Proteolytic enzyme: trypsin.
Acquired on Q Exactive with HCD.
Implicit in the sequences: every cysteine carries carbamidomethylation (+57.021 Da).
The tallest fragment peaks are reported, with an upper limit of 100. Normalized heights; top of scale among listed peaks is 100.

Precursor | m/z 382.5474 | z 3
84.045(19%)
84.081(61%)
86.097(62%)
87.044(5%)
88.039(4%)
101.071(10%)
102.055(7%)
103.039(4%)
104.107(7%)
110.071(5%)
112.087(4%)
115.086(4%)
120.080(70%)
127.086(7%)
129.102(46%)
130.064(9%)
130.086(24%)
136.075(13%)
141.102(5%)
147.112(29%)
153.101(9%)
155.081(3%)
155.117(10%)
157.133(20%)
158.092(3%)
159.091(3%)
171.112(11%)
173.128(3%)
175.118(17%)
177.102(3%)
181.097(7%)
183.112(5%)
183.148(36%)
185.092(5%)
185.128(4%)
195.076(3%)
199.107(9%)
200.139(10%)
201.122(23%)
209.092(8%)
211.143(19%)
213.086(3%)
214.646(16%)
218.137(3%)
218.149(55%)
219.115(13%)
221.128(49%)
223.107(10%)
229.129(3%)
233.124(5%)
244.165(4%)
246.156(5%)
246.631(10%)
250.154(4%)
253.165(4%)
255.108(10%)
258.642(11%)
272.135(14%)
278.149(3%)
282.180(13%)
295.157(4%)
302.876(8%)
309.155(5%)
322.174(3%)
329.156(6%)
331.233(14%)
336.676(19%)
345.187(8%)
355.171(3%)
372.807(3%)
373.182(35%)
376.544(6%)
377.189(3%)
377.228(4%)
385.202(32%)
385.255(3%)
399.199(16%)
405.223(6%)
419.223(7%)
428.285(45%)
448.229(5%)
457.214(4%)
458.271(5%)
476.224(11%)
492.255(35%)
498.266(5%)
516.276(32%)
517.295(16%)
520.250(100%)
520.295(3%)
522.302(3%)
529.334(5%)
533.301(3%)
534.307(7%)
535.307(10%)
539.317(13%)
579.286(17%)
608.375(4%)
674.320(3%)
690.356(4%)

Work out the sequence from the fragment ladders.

Since the precursor at m/z 382.5474 has charge 3+, its neutral mass is 1144.620 Da.

y series, read from the C-terminus, beginning at water plus a proton (19.018):
y1 147.112: +128.094 = K
y2 218.149: +71.037 = A
y3 331.233: +113.084 = L/I
y4 428.285: +97.052 = P
y5 529.334: +101.049 = T
What remains between the final y ion and the whole peptide (MH+)? 616.29 = an open gap

Series: b; read from: N-terminus; start: a proton (1.007):
b2 272.135: +271.128 = a gap (could be D + R, in either order)
b3 373.182: +101.047 = T
b4 520.250: +147.068 = F

Across the two ladders, b 520.250 to the complement of y 529.334: 97.05 = P

Together the steps give (271.128 Da)TFPTPLAK, with each open stretch written as its mass. Any L could be I.

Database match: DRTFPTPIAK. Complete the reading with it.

The gap of 271.128 is DR, calculated 271.128.
Its calculated mass is 1144.624 Da, and the precursor gives 1144.620.

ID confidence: 0.99
What each peak is:
520.250,b4
120.080,immonium F
86.097,immonium L/I
84.081,immonium K-NH3
218.149,y2
129.102,y1-H2O
428.285,y4
183.148,int(PI-CO)
492.255,a4
373.182,b3
147.112,y1
130.086,y1-NH3
201.122,y2-NH3
157.133,int(IA-CO)
211.143,int(PI)
399.199,b7-H2O++
214.646,y4++
272.135,b2
331.233,y3
282.180,int(PIA)
171.112,int(PT-CO)
200.139,y2-H2O
255.108,b2-NH3
199.107,int(PT)
345.187,a3
181.097,int(PT-H2O)
405.223,int(RTF)
376.544,parent-H2O+++
529.334,y5
309.155,b5++
112.087,immonium R-NH3
88.039,a1
608.375,y6-H2O
185.128,int(IA)
355.171,b3-H2O